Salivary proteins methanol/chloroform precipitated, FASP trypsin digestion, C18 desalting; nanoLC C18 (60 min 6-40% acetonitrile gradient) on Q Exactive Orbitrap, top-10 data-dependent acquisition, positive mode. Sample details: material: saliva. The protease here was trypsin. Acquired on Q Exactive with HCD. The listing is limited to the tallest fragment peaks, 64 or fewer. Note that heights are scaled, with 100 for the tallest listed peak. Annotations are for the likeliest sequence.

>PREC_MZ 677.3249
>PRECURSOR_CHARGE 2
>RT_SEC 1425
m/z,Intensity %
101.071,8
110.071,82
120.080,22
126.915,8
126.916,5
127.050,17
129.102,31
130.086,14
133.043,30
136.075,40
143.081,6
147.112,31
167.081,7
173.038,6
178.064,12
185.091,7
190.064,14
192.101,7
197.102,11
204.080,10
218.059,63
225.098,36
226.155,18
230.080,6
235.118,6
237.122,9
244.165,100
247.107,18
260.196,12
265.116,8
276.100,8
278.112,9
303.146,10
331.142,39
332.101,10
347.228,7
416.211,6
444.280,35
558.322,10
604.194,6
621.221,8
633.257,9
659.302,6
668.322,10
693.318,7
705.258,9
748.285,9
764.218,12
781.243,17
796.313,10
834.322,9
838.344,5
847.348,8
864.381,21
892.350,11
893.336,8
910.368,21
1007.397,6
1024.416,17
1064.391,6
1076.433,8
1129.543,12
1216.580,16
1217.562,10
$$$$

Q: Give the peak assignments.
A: 147.112 -> y1; 260.196 -> y2; 347.228 -> y3; 444.280 -> y4; 558.322 -> y5; 1129.543 -> y10; 1216.580 -> y11; 225.098 -> b2; 633.257 -> b6; 796.313 -> b7; 910.368 -> b8; 129.102 -> y1-H2O; 130.086 -> y1-NH3; 892.350 -> b8-H2O; 893.336 -> b8-NH3; 1076.433 -> b10-H2O; 197.102 -> a2; 668.322 -> parent-H2O²⁺; 110.071 -> Imm-H; 136.075 -> Imm-Y

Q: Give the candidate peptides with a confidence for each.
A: HSGSTYYNPSLK
Posterior probability: 99%